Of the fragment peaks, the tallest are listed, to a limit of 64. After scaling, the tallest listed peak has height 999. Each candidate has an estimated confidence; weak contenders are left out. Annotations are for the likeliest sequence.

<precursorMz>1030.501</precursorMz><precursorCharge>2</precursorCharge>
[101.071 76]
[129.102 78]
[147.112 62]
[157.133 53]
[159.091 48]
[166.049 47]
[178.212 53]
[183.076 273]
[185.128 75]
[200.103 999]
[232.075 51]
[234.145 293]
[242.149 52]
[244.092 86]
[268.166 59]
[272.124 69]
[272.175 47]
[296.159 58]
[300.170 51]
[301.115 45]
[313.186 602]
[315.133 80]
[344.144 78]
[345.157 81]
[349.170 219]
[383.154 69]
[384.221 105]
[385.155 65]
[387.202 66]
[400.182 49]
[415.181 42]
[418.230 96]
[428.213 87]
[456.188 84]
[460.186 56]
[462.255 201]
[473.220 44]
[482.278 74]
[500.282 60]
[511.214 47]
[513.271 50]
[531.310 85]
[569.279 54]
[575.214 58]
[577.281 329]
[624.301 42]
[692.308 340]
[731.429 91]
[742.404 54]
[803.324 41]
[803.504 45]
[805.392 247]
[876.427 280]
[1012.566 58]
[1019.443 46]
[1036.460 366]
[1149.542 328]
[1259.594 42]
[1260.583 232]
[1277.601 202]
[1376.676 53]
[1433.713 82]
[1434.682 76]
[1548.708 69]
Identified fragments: 147.112 [y1+], 234.145 [y2+], 349.170 [y3+], 462.255 [y4+], 577.281 [y5+], 692.308 [y6+], 805.392 [y7+], 876.427 [y8+], 1036.460 [y9+], 1149.542 [y10+], 1277.601 [y11+], 1376.676 [y12+], 1548.708 [y14+], 200.103 [b2+], 313.186 [b3+], 384.221 [b4+], 129.102 [y1-H2O+], 1259.594 [y11-H2O+], 1260.583 [y11-NH3+], 183.076 [b2-NH3+], 296.159 [b3-NH3+], 157.133 [int(LA-CO)], 185.128 [int(LA)], 232.075 [int(C[+57.0215]A)], 242.149 [int(QL)], 244.092 [int(QD)], 272.124 [int(DGV)], 301.115 [int(QDG)], 344.144 [int(LDD)], 345.157 [int(LC[+57.0215]A)], 400.182 [int(QDGV)], 415.181 [int(ALDD)], 428.213 [int(LAQD)], 460.186 [int(C[+57.0215]ALD)], 101.071 [imm. Q]
Peptide: AQLAQDGVQLC[+57.0215]ALDDLDSK [99%]
Mods: carbamidomethylation on C11; Intensity explained: 78%; Backbone bonds with an ion: 16 of 18; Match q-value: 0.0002; Precursor neutral mass: 2058.987 Da; Residues the ladder does not order: A1-Q2, D6-G7

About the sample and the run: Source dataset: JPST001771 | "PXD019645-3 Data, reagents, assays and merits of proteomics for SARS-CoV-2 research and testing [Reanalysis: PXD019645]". Recorded for this sample: material: cells. Protease for the digest: trypsin. Mass spectrometer used: Orbitrap Fusion Lumos.